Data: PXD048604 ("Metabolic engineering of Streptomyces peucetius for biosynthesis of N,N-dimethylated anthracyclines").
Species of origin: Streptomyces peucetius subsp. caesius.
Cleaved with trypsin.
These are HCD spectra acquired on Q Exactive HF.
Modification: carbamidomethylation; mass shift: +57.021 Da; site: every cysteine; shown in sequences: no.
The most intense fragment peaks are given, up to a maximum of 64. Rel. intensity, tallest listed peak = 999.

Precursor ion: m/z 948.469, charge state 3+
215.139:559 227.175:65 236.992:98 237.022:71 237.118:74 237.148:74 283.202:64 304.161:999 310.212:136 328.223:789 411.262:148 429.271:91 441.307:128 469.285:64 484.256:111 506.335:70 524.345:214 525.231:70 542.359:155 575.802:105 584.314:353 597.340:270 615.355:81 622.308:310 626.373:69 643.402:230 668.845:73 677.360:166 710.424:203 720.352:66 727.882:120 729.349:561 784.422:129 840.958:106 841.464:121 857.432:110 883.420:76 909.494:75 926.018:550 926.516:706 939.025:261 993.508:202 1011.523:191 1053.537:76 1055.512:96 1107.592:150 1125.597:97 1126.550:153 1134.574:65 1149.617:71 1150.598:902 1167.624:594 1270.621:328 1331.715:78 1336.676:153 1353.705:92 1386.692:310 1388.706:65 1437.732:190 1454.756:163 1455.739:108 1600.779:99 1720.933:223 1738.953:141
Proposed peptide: SADRETALARGDVDFIAATYSITDER
ID confidence: 0.90
Modified residues: none
Calculated mass: 2842.3733 Da
Backbone bonds with an ion: 8 of 25
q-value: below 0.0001
Taxon: Streptomyces peucetius
Observed mass: 2842.385 Da
Peak annotations: y2 304.16, y6 720.35, y7 883.42, y9 1055.51, y10 1126.55, y12 1386.69, y14 1600.78, y23³⁺ 857.43, b12²⁺ 622.31, b14²⁺ 729.35, b24²⁺ 1270.62, y21-NH3²⁺ 1134.57, b10-H2O 1053.54
Probably co-isolated: TLLITWPGSGPENVVRR/2 at m/z 948.03, with b2 215.14, b3 328.22, b4 441.31, b5 542.36, y5 643.40, y8 926.52, y11 1167.62, y12 1353.71, y13 1454.76, b16 1720.93